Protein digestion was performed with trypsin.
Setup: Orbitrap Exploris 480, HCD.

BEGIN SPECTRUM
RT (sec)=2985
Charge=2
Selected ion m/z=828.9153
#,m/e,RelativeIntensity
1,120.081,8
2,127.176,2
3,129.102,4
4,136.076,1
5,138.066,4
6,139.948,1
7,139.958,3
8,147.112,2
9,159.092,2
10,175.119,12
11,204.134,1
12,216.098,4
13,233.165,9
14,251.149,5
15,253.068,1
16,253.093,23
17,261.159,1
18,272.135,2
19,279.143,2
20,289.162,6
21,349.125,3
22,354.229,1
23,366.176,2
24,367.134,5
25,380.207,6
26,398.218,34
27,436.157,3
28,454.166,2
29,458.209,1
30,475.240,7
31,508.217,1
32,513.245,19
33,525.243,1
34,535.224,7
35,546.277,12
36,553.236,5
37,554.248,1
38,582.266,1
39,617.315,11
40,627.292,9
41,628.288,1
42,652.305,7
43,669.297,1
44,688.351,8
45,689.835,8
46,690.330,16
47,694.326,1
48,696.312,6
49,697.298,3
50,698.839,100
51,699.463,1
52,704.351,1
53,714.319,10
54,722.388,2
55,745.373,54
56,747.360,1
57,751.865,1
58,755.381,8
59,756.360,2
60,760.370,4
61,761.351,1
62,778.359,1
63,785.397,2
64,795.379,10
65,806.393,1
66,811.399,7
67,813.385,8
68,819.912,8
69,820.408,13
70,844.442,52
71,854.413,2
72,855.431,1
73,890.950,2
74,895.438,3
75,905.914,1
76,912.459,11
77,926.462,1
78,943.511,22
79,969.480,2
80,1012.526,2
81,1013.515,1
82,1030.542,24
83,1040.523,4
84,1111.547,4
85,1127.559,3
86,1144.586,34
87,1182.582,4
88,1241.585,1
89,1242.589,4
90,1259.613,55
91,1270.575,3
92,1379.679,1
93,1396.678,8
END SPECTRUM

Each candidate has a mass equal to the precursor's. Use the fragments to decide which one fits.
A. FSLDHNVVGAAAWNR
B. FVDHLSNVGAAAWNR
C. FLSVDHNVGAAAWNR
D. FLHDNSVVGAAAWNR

D, sequence FLHDNSVVGAAAWNR.

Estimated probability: 0.99
Annotated peaks: 175.119 y(1) +R; 289.162 y(2) +N; 475.240 y(3) +W; 546.277 y(4) +A; 617.315 y(5) +A; 688.351 y(6) +A; 745.373 y(7) +G; 844.442 y(8) +V; 943.511 y(9) +V; 1030.542 y(10) +S; 1144.586 y(11) +N; 1259.613 y(12) +D; 1396.678 y(13) +H; 698.839 y(13)++; 755.381 y(14)++ +L; 261.159 b(2) +FL; 398.218 b(3) +H; 513.245 b(4) +D; 627.292 b(5) +N; 714.319 b(6) +S; 813.385 b(7) +V; 912.459 b(8) +V; 969.480 b(9) +G; 1040.523 b(10) +A; 1111.547 b(11) +A; 1182.582 b(12) +A; 272.135 y(2)-NH3; 1012.526 y(10)-H2O; 1013.515 y(10)-NH3; 1127.559 y(11)-NH3; 1242.589 y(12)-NH3; 689.835 y(13)-H2O++; 690.330 y(13)-NH3++; 380.207 b(3)-H2O; 696.312 b(6)-H2O; 697.298 b(6)-NH3; 795.379 b(7)-H2O; 895.438 b(8)-NH3; 233.165 a(2); 785.397 a(7); 819.912 precursor-H2O++; 820.408 precursor-NH3++; 251.149 int LH; 253.093 int HD; 366.176 int LHD; 367.134 int HDN; 454.166 int HDNS; 120.081 Imm-F; 159.092 Imm-W